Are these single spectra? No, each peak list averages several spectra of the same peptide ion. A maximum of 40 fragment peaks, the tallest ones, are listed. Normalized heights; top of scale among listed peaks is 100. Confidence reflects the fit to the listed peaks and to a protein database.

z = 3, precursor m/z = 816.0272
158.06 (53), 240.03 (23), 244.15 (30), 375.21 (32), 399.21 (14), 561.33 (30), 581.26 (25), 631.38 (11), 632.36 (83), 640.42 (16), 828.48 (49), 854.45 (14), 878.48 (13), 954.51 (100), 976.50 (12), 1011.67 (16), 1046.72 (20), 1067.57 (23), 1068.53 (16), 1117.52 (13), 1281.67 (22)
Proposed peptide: NAAAAAGDHEPEFIGS[Phospho]PVAADEAR [90%]
Mods: phosphorylation on S16
Formula: C100H153N30O40P
Theoretical neutral mass: 2445.0598 Da
Protein match: DNA (cytosine-5)-methyltransferase 1 (MET2A, Q9AXT8)
Position in protein: 125-148
Stretches of unproven order: N1-A5, A6-F13, I14-S16, P17-V18, A20-D21, E22-R24
Labelled peaks: 375.21 [y3], 561.33 [y5], 632.36 [y6], 828.48 [y8], 399.21 [b5], 1281.67 [b13], 954.51 [y10-H3PO4], 1067.57 [y11-H3PO4], 1046.72 [y21-H3PO4++], 158.06 [a2], 1117.52 [b12-NH3 or y23-H3PO4++], 1068.53 [y11-H3PO4 13C]

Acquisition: Species of origin: Zea mays. The fragments were produced by HCD. Expect fragment mass errors of up to 0.5 m/z.